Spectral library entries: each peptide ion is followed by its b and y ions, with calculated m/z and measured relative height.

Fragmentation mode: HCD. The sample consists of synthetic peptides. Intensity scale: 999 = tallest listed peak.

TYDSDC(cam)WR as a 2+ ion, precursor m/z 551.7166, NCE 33
* [175.119,999] [y1]
* [265.118,142] [b2]
* [521.229,131] [y3]
* [742.235,118] [b6]

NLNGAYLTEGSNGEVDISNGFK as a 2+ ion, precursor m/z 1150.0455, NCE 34
* [147.113,613] [y1]
* [228.134,524] [b2]
* [552.278,979] [y5]
* [665.362,865] [y6]
* [780.389,565] [y7]
* [1065.521,552] [y10]
* [1179.564,380] [y11]
* [1323.618,999] [y13]
* [1553.708,629] [y15]
* [1829.855,499] [y17]

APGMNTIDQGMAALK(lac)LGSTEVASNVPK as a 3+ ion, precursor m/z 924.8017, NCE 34
* [147.113,155] [y1]
* [169.097,30] [b2]
* [226.119,32] [b3]
* [244.166,719] [y2]
* [343.234,130] [y3]
* [457.277,99] [y4]
* [544.309,253] [y5]
* [572.250,79] [b6]
* [615.346,248] [y6]
* [685.334,104] [b7]
* [714.414,163] [y7]
* [786.381,81] [b15++]
* [800.361,179] [b8]
* [843.457,162] [y8]
* [928.419,105] [b9]
* [944.505,170] [y9]
* [985.441,497] [b10]
* [1031.537,208] [y10]
* [1088.558,999] [y11]
* [1116.481,311] [b11]
* [1158.564,33] [b23++]
* [1187.518,270] [b12]
* [1201.642,505] [y12]
* [1258.555,421] [b13]
* [1371.640,457] [b14]
* [1401.758,189] [y13]
* [1571.756,65] [b15]

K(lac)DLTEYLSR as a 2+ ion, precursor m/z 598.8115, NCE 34
* [175.119,171] [y1]
* [262.151,157] [y2]
* [316.150,718] [b2]
* [330.166,19] [b5++]
* [375.235,140] [y3]
* [429.234,307] [b3]
* [530.282,37] [b4]
* [538.298,452] [y4]
* [659.325,10] [b5]
* [667.341,455] [y5]
* [768.389,979] [y6]
* [822.388,16] [b6]
* [881.473,999] [y7]
* [996.500,868] [y8]

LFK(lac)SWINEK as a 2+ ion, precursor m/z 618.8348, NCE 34
* [147.113,238] [y1]
* [261.160,204] [b2]
* [276.155,101] [y2]
* [390.198,534] [y3]
* [461.276,179] [b3]
* [488.759,110] [y7++]
* [503.282,304] [y4]
* [548.308,59] [b4]
* [562.293,55] [y8++]
* [689.362,360] [y5]
* [734.387,24] [b5]
* [776.394,999] [y6]
* [976.510,671] [y7]
* [1123.578,191] [y8]